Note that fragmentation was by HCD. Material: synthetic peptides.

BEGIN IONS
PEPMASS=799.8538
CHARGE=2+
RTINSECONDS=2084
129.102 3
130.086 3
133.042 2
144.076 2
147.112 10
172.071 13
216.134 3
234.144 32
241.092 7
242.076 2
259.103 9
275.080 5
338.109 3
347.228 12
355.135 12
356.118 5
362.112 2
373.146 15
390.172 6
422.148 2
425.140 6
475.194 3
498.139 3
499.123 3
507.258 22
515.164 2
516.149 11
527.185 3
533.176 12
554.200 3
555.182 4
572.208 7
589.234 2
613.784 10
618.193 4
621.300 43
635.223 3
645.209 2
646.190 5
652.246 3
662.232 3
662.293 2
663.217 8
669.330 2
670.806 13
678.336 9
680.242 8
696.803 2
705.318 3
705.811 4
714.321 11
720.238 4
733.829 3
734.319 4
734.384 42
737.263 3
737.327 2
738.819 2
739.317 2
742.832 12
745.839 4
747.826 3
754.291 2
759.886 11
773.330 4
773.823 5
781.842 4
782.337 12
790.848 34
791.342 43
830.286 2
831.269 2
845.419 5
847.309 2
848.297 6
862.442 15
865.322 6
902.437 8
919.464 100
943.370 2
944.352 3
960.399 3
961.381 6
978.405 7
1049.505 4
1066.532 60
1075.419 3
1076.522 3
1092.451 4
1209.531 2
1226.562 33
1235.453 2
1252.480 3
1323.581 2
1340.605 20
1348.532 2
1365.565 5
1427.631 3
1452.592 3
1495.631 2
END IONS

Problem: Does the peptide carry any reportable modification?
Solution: Yes, the peptide carries carbamidomethylation on C5 and carbamidomethylation on C11.

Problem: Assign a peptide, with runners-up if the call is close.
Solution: NGSNC[Carbamidomethyl]FGQLNC[Carbamidomethyl]LSK - 0.99

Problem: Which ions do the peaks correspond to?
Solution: y1-H2O at 129.102, y1-NH3 at 130.086, Imm-C(cam) at 133.042, a2 at 144.076, y1 at 147.112, b2 at 172.071, y2-H2O at 216.134, y2 at 234.144, b3-H2O at 241.092, b3-NH3 at 242.076, b3 at 259.103, int NC[Carbamidomethyl] at 275.080, y3 at 347.228, b4-H2O at 355.135, b4-NH3 at 356.118, int SNC[Carbamidomethyl] at 362.112, b4 at 373.146, int NC[Carbamidomethyl]F at 422.148, int NC[Carbamidomethyl]LS at 475.194, y4 at 507.258, b5-H2O at 515.164, b5-NH3 at 516.149, b5 at 533.176, y10²⁺ at 613.784, y5 at 621.300, a6 at 652.246, b6-H2O at 662.232, y11-NH3²⁺ at 662.293, b6-NH3 at 663.217, y11²⁺ at 670.806, b6 at 680.242, y12-H2O²⁺ at 705.318, y12-NH3²⁺ at 705.811, y12²⁺ at 714.321, b7-NH3 at 720.238, y13-H2O²⁺ at 733.829, y13-NH3²⁺ at 734.319, y6 at 734.384, b7 at 737.263, y13²⁺ at 742.832, parent-H2O²⁺ at 790.848, parent-NH3²⁺ at 791.342, y7-NH3 at 845.419, b8-H2O at 847.309, b8-NH3 at 848.297, y7 at 862.442, b8 at 865.322, y8-NH3 at 902.437, y8 at 919.464, b9-H2O at 960.399, b9-NH3 at 961.381, b9 at 978.405, y9-NH3 at 1049.505, y9 at 1066.532, b10-NH3 at 1075.419, b10 at 1092.451, y10-NH3 at 1209.531, y10 at 1226.562, b11-NH3 at 1235.453, b11 at 1252.480, y11-NH3 at 1323.581, y11 at 1340.605, b12-NH3 at 1348.532, b12 at 1365.565, y12 at 1427.631, b13 at 1452.592

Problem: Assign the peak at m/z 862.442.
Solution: At m/z 862.442: y7, corresponding to the last 7 residues (QLNCLSK), charge 1+.

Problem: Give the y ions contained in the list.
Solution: y1, y2, y3, y4, y5, y6, y7, y8, y9, y10, y11, y12 and y13.